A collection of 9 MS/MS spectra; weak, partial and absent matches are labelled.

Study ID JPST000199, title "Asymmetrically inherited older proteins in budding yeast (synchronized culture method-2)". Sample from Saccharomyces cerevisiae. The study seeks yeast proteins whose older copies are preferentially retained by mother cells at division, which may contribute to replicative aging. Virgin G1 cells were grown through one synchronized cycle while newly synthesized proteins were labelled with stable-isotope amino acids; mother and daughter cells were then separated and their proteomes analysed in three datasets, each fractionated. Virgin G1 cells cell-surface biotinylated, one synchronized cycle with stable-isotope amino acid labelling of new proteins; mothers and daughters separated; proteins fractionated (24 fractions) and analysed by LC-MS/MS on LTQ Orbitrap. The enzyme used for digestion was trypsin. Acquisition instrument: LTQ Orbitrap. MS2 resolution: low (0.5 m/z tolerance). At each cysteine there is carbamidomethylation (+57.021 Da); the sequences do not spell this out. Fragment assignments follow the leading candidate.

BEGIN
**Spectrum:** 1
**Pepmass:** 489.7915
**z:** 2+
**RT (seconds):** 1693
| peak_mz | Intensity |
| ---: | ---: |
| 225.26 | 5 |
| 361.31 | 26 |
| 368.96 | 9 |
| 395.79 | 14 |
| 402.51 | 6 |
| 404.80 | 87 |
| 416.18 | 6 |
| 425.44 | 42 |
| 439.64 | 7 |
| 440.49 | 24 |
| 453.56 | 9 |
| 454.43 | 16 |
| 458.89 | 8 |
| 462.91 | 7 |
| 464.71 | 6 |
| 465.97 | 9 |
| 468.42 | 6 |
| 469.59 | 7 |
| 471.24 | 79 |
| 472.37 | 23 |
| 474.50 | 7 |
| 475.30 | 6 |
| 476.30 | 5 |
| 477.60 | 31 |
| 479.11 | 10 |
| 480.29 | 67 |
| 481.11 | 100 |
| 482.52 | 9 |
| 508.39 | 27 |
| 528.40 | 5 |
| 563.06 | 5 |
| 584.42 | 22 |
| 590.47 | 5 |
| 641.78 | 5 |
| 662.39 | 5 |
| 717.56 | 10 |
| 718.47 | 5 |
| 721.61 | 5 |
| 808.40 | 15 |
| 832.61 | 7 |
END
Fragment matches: precursor-H2O²⁺ = 481.11, y7²⁺ = 404.80, y4 = 471.24, b5 = 508.39, y6²⁺ = 361.31, y8²⁺ = 440.49, y4+i = 472.37, y5 = 584.42, y4-NH3 = 454.43, y7 = 808.40, y7-H2O²⁺ = 395.79, b8 = 832.61, y6 = 721.61
Assignment: VASHIPNLK - 99%

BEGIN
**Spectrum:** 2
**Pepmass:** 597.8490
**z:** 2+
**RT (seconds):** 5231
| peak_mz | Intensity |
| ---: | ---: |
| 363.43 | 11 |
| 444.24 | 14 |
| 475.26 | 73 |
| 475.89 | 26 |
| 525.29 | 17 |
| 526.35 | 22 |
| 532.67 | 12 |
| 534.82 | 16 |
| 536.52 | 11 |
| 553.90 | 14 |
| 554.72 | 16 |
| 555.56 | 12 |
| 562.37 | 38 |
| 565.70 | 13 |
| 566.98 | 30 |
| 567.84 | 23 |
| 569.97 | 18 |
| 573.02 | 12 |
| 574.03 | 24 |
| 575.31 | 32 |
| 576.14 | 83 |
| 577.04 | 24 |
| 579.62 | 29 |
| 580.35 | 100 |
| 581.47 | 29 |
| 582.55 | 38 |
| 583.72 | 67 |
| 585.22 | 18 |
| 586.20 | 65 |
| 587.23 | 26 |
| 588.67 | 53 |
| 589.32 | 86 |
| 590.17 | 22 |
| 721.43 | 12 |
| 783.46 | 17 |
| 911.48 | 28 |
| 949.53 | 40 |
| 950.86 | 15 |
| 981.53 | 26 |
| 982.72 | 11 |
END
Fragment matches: precursor-H2O²⁺ = 588.67, y9 = 981.53, y7 = 721.43, y9+i = 982.72
Assignment: NVFLLGFVSAK - 90%

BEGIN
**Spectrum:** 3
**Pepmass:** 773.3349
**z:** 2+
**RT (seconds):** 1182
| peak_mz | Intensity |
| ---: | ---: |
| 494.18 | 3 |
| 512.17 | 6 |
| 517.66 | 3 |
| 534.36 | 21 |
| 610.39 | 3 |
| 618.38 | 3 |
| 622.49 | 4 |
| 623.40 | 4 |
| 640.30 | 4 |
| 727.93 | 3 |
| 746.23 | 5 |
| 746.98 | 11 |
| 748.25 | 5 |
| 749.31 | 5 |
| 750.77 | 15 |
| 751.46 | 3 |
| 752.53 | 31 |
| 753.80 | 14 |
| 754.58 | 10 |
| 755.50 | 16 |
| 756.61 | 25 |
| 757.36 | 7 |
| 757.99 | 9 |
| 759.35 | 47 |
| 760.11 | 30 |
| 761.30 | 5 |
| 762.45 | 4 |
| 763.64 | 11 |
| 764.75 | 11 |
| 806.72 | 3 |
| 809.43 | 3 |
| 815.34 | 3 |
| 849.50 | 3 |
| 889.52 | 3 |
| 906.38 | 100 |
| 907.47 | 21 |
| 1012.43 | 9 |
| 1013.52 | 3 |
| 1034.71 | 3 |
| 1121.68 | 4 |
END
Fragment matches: y7 = 906.38, y7+i = 907.47, y4 = 534.36, b8 = 1012.43, b4 = 512.17, b5 = 640.30, b5-NH3 = 623.40, b8+i = 1013.52, b4-H2O = 494.18, y6 = 809.43, y10²⁺ = 618.38
Assignment: FYNSKPCDACQR - 99%

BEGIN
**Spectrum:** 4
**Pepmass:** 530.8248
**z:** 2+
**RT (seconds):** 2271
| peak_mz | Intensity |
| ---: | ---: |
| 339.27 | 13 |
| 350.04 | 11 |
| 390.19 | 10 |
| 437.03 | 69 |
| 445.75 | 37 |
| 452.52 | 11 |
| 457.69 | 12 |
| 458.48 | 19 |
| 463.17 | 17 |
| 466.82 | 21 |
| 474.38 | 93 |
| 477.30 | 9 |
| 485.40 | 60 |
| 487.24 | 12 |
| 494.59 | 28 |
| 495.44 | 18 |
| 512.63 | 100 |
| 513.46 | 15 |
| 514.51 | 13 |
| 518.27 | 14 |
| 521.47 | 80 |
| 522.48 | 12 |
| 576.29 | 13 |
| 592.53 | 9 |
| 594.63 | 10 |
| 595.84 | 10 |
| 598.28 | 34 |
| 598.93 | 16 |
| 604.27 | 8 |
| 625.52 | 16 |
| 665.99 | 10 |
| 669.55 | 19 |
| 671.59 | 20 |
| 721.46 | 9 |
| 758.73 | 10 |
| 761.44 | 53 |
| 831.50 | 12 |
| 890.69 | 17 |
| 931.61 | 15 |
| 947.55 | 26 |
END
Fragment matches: y8²⁺ = 474.38, precursor-H2O²⁺ = 521.47, y4 = 485.40, y6 = 761.44, y7²⁺ = 445.75, y5 = 598.28, y8 = 947.55, b4 = 463.17, b5 = 576.29
Assignment: IGEYLPLKK - 99%

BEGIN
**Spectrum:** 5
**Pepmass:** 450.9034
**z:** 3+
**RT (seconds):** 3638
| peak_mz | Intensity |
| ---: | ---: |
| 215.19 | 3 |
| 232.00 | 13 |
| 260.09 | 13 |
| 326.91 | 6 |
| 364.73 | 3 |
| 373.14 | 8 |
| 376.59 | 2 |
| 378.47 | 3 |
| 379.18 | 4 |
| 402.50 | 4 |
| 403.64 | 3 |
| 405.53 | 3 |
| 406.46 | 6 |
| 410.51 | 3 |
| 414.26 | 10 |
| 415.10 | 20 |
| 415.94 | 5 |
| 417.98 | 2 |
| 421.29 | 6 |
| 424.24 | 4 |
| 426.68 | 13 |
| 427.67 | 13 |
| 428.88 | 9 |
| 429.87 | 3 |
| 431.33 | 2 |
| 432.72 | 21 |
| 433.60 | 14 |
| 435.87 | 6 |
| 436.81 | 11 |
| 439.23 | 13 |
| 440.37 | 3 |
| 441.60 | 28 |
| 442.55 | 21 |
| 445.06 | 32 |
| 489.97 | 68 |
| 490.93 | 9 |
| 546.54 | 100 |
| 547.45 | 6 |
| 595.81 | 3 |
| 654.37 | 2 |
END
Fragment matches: y9²⁺ = 546.54, y8²⁺ = 489.97, precursor-H2O³⁺ = 445.06, y7²⁺ = 441.60, a2 = 232.00, b2 = 260.09, b3 = 373.14, y10²⁺ = 595.81, y5 = 654.37
Assignment: CVIPVQEHVNR - 95%

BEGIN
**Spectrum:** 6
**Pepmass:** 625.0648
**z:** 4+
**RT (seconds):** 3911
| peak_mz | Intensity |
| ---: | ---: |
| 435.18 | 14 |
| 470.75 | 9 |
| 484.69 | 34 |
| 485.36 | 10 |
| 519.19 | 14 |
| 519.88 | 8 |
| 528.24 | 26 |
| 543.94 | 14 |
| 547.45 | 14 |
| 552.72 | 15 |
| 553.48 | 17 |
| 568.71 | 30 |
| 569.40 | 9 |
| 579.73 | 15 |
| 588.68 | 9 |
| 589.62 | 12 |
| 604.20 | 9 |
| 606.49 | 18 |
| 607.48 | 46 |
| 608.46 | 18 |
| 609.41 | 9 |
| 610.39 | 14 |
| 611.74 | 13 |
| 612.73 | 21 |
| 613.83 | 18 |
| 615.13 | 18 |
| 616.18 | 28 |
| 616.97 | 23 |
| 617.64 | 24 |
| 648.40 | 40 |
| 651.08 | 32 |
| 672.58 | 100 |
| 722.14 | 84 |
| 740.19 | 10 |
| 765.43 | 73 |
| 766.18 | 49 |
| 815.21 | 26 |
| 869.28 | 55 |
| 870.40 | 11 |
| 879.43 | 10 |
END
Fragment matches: y12²⁺ = 672.58, y13²⁺ = 722.14, y14²⁺ = 765.43, b16²⁺ or b8 = 869.28, y6 = 648.40, b9²⁺ = 484.69, b18³⁺ = 651.08, b10²⁺ = 528.24, y15²⁺ = 815.21, y11²⁺ = 615.13, b8²⁺ = 435.18, y5 = 547.45, y16²⁺ = 879.43
Assignment: NASHCAVEVSVDKPQNITPTTTK - 90%

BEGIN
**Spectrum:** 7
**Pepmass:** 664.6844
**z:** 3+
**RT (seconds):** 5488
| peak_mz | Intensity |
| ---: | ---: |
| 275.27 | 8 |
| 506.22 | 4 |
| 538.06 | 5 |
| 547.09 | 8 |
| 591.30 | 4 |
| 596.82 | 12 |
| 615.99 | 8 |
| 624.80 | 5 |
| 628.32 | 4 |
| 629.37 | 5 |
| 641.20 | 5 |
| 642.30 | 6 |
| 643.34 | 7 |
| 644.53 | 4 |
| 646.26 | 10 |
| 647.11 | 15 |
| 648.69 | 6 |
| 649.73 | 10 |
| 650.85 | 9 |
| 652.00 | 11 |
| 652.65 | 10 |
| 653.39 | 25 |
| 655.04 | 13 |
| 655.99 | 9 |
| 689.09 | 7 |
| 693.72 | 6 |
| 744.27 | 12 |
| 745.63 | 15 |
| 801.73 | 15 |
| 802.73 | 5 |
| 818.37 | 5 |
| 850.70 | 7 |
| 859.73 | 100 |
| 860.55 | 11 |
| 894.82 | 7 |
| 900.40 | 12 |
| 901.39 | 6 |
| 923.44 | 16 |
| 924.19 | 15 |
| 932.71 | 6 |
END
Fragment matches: b15²⁺ = 859.73, b16²⁺ or y16²⁺ = 923.44, y14²⁺ or b14²⁺ = 801.73, b13²⁺ = 745.63, b8 = 900.40, b6 or y13²⁺ = 744.27, y10²⁺ or y15³⁺ = 596.82, y9²⁺ or b10-H2O²⁺ = 547.09, y2 = 275.27, b12²⁺ = 689.09, y15²⁺ = 894.82, y12²⁺ = 693.72, b8+i = 901.39, y11²⁺ = 624.80, b4 = 506.22
Assignment: FGWDTHGVPIEHIIDKK - 99%

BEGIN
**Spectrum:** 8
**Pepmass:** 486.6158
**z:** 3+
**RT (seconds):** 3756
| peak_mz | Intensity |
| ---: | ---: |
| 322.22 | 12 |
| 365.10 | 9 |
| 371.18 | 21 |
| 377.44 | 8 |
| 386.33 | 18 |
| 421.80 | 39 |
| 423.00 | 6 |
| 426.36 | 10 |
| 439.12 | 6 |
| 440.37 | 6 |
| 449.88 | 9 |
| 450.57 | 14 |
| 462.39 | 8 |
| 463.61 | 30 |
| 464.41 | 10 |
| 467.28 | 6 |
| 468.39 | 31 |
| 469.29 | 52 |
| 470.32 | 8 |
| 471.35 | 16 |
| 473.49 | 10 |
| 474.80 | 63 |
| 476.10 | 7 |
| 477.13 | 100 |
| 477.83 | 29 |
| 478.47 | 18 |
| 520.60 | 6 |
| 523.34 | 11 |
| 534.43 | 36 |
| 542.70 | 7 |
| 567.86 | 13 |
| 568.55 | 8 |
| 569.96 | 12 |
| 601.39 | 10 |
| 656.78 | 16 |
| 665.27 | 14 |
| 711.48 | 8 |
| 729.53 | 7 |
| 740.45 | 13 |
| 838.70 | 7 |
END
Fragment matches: no assignments
Assignment: unidentified

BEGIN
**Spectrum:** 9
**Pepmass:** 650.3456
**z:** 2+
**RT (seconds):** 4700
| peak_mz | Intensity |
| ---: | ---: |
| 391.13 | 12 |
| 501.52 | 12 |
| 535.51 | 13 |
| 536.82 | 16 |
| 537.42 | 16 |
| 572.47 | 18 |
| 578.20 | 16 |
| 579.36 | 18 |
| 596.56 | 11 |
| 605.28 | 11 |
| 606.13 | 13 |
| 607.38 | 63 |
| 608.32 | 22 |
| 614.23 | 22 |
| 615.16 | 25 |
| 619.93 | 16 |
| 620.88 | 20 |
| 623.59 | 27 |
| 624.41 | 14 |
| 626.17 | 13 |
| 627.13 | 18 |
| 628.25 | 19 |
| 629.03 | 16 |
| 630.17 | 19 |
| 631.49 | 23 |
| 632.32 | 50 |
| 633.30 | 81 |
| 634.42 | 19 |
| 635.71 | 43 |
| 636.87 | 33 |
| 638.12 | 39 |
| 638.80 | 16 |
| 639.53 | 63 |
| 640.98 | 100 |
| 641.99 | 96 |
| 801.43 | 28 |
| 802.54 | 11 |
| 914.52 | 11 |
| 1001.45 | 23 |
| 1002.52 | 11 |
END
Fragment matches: precursor-H2O²⁺ = 640.98, y6 = 801.43, y8 = 1001.45, y4 = 572.47, y9²⁺ = 536.82, y8²⁺ = 501.52, y8+i = 1002.52, y6+i = 802.54, y7 = 914.52
Assignment: GGIASLNDHFLR - 75% / something else - 25%